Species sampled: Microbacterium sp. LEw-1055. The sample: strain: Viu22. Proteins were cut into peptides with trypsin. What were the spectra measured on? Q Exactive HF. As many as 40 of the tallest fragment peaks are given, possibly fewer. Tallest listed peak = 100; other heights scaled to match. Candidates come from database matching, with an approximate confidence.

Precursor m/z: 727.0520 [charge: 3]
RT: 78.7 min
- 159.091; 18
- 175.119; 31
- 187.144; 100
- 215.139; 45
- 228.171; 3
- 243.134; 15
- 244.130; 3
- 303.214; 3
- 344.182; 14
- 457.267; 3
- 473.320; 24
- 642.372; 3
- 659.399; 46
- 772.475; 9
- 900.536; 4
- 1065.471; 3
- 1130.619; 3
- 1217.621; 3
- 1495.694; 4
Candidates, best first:
  TLELVKDYSDDQIWGLKR, 0.99
Modified residues: none; Molecular formula: C98H155N25O31; Calculated mass: 2178.1321 Da; Error: +1.0 ppm; Measured neutral mass: 2178.134 Da; Order taken from the database: T1-L2, V5-Y8, S9-D11, G15-L16
Assignments: 175.119: y(1); 303.214: y(2); 473.320: y(4); 659.399: y(5); 772.475: y(6); 900.536: y(7); 1217.621: y(10); 215.139: b(2); 344.182: b(3); 457.267: b(4); 642.372: y(5)-17; 187.144: a(2); 228.171: int(VK); 243.134: int(LE); 244.130: int(KD); 159.091: W immonium